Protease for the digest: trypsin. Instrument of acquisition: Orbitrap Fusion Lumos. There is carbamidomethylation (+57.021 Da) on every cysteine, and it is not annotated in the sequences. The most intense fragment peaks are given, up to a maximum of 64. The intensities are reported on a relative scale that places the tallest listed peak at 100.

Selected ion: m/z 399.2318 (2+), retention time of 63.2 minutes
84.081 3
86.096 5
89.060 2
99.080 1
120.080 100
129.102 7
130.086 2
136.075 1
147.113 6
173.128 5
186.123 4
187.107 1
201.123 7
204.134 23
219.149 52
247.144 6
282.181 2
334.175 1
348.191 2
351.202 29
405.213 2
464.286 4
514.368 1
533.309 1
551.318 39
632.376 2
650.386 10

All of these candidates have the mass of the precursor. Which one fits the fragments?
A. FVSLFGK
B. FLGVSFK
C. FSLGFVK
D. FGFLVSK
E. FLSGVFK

Candidate A.

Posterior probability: 99%
Peak assignments: imm(F) (120.080), a2 (219.149), y5 (551.318), y3 (351.202), y2 (204.134), y6 (650.386), internal-SL (201.123), y1-H2O (129.102), y1 (147.113), b2 (247.144), imm(L/I) (86.096), internal-SL-CO (173.128), y4 (464.286), y2-H2O (186.123), imm(K-NH3) (84.081), y1-NH3 (130.086), y6-H2O (632.376), internal-SLFG (405.213), internal-SLF (348.191), y2-NH3 (187.107), y5-H2O (533.309), b3 (334.175)